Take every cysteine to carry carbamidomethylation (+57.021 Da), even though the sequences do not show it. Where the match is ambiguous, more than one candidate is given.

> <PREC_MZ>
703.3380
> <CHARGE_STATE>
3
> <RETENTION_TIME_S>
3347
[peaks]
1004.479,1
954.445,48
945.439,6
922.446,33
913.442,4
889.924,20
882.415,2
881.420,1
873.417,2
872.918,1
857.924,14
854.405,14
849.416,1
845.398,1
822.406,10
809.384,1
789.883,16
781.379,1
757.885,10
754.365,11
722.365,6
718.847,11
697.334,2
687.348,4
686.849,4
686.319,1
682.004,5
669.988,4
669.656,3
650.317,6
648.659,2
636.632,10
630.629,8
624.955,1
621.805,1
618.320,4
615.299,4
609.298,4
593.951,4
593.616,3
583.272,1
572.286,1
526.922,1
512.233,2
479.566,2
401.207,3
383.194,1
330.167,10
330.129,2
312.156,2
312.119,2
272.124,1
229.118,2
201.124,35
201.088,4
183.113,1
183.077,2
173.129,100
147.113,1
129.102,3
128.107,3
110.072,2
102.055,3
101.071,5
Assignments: {"621.805": "y9++", "650.317": "y10++ +G", "718.847": "y11++ +H", "754.365": "y12++ +A", "789.883": "y13++ +A", "854.405": "y14++ +E", "889.924": "y15++ +A", "593.616": "y15+++", "954.445": "y16++ +E", "636.632": "y16+++", "669.656": "y17+++ +V", "201.124": "b2 +TV", "330.167": "b3 +E", "401.207": "b4 +A", "809.384": "b8", "618.320": "y10-CH4SO++", "686.849": "y11-CH4SO++", "722.365": "y12-CH4SO++", "757.885": "y13-CH4SO++", "822.406": "y14-CH4SO++", "845.398": "y14-H2O++", "857.924": "y15-CH4SO++", "922.446": "y16-CH4SO++", "945.439": "y16-H2O++", "183.113": "b2-H2O", "312.156": "b3-H2O", "383.194": "b4-H2O", "512.233": "b5-H2O", "583.272": "b6-H2O", "173.129": "a2", "781.379": "a8", "682.004": "precursor-CH4SO+++", "697.334": "precursor-H2O+++", "183.077": "internal EA-H2O", "201.088": "internal EA", "229.118": "internal VE", "272.124": "internal AEA", "312.119": "internal EAE-H2O", "330.129": "internal EAE", "102.055": "imm. E", "110.072": "imm. H", "593.951": "y15+++ iso1", "669.988": "y17+++ iso1", "687.348": "y11-CH4SO++ iso1"}
Proposed sequence: TVEAEAAHGTVTRHYRM[Oxidation]Y
Est. probability: 90%
Formula: C90H138N28O29S
Mass error: +0.8 ppm
Bonds covered: 9 of 17
Source protein: Isocitrate dehydrogenase [NADP] cytoplasmic (IDH1, O75874)
Residues: 302-319
Taxon: Homo sapiens
Order not fixed by the main ion series: T10-Y18

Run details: The sample was obtained from Homo sapiens. Sample conditions: method: Q Exactive, LC-MS/MS. Which fragmentation method? HCD.